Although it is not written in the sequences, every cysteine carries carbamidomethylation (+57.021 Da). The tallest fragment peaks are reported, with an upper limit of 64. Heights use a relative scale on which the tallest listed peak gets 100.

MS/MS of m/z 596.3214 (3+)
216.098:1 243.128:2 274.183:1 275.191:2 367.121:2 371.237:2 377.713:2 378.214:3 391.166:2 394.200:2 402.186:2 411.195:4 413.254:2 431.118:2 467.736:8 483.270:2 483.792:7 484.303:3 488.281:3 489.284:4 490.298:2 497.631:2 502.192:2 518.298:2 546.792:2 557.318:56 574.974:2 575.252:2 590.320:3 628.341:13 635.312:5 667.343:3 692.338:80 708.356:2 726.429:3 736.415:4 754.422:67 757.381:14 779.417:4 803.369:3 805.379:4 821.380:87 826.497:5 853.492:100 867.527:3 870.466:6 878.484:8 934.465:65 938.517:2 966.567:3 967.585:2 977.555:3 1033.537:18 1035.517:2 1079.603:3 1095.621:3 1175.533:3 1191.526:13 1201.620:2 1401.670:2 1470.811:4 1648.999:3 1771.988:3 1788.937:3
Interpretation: HVVFGK(+86.04)VLEGM(+15.99)DVVR
Estimated probability: 0.90
Monoisotopic mass: 1785.9447 Da; Precursor mass error: -1.3 ppm; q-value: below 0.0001; Observed mass: 1785.942 Da
Annotated peaks: y2 274.183, b6++ 377.713, y7-H2O++ 402.186, y7++ 411.195, y8++ 467.736, b4 483.270, b8++ 483.792, y4 488.281, internal VFGK(+86.04) 518.298, p-H2O+++ 590.320, y6-CH4SO 628.341, y5 635.312, y6 692.338, a6 726.429, b6-H2O 736.415, b6 754.422, b13++ 757.381, y7-H2O 803.369, y7 821.380, b7 853.492, y8-CH4SO 870.466, y8 934.465, b8 966.567, y9 1033.537, b9 1095.621

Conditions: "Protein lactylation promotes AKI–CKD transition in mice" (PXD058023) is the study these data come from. Sample origin: Mus musculus. Conditions of this sample: material: kidney. Peptides were generated by digestion with trypsin. Run on timsTOF Pro. Note that fragments of known charge are reported as if singly charged.